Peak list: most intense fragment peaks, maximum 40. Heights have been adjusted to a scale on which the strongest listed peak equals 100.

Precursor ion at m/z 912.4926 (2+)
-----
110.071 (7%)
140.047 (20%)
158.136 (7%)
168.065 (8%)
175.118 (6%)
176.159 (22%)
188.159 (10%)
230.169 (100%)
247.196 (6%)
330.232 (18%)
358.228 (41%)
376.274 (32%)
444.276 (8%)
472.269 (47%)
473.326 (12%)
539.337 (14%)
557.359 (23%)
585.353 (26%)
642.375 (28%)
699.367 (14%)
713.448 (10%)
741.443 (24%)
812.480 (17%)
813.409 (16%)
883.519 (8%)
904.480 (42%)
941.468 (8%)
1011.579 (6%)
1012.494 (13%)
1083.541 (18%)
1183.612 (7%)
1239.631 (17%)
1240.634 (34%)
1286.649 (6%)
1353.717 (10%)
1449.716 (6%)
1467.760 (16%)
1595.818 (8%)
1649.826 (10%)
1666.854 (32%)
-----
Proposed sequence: (+229.16)-QNIGVAAQNC(+57.02)YK(+229.16)
Estimated confidence: 99%
Alternative assignments: none
Modifications: a TMT 6/10/11-plex tag on the N-terminus, carbamidomethylation on C10 and a TMT 6/10/11-plex tag on K12 | Formula: C73[13C]8H132N20[15N]2O23S | Calculated mass: 1822.9765 Da | Precursor error: -3.2 ppm | Explained intensity: 63% | Backbone bonds with an ion: 11 of 11 | Source protein: Triosephosphate isomerase (NEMVEDRAFT_v1g166299, A7S4D2) | Precursor neutral mass: 1822.971 Da | Order not fixed by the main ion series: none
Ions assigned:
376.274  y1+
539.337  y2+
699.367  y3+
813.409  y4+
941.468  y5+
1083.541  y7+
1239.631  y9+
358.228  b1+
472.269  b2+
585.353  b3+
642.375  b4+
741.443  b5+
812.480  b6+
883.519  b7+
1011.579  b8+
330.232  a1+
444.276  a2+
557.359  a3+
713.448  a5+
230.169  cleaved tag

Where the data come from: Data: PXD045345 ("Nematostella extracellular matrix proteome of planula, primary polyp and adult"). The sample was prepared from Nematostella vectensis. The protease here was trypsin. Instrument: Q Exactive.